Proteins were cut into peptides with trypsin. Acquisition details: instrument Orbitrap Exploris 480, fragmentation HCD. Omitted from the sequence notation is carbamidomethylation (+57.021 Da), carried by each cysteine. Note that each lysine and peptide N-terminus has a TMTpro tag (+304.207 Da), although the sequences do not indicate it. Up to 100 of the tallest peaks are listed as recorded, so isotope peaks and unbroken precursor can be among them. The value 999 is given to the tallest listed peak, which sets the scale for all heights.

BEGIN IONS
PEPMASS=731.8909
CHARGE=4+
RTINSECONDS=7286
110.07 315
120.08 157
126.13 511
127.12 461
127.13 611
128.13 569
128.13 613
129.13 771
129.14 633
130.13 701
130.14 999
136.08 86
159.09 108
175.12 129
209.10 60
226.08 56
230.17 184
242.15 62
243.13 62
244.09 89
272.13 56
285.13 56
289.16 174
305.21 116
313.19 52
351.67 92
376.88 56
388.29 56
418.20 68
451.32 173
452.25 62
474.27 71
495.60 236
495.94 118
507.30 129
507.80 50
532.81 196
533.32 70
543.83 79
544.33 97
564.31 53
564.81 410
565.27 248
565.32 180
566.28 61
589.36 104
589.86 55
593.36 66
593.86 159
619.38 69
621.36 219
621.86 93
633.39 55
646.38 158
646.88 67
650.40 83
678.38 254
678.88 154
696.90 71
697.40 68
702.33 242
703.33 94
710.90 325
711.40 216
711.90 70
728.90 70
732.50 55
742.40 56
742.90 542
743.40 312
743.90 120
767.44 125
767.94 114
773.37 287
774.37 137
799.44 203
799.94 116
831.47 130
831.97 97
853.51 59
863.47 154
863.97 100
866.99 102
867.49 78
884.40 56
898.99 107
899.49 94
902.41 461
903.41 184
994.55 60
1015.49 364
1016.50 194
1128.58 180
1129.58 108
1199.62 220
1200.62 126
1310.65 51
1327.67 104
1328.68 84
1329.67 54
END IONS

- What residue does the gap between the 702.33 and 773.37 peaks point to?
  A gap of 71.04 fits alanine (A), residue mass 71.04.

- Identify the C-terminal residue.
  The residue is arginine (R).

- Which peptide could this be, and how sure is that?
  M(ox)EKDLNELQALIEAHFENR (99%)

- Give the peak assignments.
  110.07 → H immonium
120.08 → F immonium
126.13 → reporter
127.12 → reporter
127.13 → reporter
128.13 → reporter
128.13 → reporter
129.13 → reporter
129.14 → reporter
130.13 → reporter
130.14 → reporter
175.12 → y1
209.10 → internal AH
226.08 → internal NE-18
242.15 → internal LQ
243.13 → internal EL
244.09 → internal NE
272.13 → y2-17
285.13 → internal HF
289.16 → y2
305.21 → whole tag
313.19 → internal LQA
351.67 → y5(2+)
418.20 → y3
452.25 → b1
507.30 → b3(2+)
507.80 → b3(2+) 13C
564.81 → b4(2+)
565.27 → y4
565.32 → b4(2+) 13C
566.28 → y4 13C
621.36 → b5(2+)
621.86 → b5(2+) 13C
678.38 → b6(2+)
678.88 → b6(2+) 13C
702.33 → y5
703.33 → y5 13C
742.90 → b7(2+)
743.40 → b7(2+) 13C
743.90 → b7(2+) 13C2
773.37 → y6
774.37 → y6 13C
799.44 → b8(2+)
799.94 → b8(2+) 13C
863.47 → b9(2+)
863.97 → b9(2+) 13C
884.40 → y7-18
898.99 → b10(2+)
899.49 → b10(2+) 13C
902.41 → y7
903.41 → y7 13C
1015.49 → y8
1016.50 → y8 13C
1128.58 → y9
1129.58 → y9 13C
1199.62 → y10
1200.62 → y10 13C
1310.65 → y11-17
1327.67 → y11
1328.68 → y11 13C
1329.67 → y11 13C2

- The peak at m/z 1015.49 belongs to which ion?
  Assignment for m/z 1015.49: y8, i.e. the last 8 residues (IEAHFENR), charge 1+.

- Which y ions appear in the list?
  y1, y2, y3, y4, y5, y6, y7, y8, y9, y10 and y11.

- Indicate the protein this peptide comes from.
  Troponin T, cardiac muscle (TNNT2, P45379), residues 105 to 123.